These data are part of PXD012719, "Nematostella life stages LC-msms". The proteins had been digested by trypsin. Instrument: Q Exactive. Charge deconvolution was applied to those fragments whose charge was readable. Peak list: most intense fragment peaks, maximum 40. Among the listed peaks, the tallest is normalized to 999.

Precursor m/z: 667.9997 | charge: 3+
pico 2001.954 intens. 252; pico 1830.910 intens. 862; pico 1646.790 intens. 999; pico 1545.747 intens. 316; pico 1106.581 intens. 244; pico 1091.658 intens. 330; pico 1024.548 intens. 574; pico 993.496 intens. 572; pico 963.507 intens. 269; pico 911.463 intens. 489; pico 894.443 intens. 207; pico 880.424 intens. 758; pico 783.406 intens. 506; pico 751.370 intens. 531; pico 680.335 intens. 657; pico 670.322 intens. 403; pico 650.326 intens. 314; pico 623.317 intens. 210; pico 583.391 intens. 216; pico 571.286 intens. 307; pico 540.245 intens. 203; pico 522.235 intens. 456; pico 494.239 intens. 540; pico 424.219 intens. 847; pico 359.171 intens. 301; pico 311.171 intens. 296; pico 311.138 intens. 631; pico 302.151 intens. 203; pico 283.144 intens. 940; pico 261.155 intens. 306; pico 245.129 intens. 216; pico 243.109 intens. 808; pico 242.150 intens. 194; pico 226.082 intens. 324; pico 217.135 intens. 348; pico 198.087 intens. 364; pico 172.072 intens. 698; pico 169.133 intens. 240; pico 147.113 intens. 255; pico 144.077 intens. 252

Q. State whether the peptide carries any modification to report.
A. Yes, it bears carbamylation on the N-terminus.

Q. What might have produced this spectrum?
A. [Carbamyl]-QALTNMGHILEAGGSAFNK (90%)

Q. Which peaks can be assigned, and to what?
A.
144.08 → a1
147.11 → y1
172.07 → b1
226.08 → b2-NH3
243.11 → b2
261.16 → y2
571.29 → b5
623.32 → y6
680.34 → y7
751.37 → y8
880.42 → y9
993.50 → y10
1106.58 → y11
1545.75 → y15
1646.79 → y16
1830.91 → y18

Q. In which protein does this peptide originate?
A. 2-iminobutanoate/2-iminopropanoate deaminase (NEMVEDRAFT_v1g242360, A7S2C7), residues 57 to 75.

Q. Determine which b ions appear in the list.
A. b1, b2 and b5.

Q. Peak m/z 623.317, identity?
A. The ion at m/z 623.317 is y6, corresponding to the last 6 residues (GSAFNK), charge 1+.

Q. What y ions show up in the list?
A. y1, y2, y6, y7, y8, y9, y10, y11, y15, y16 and y18.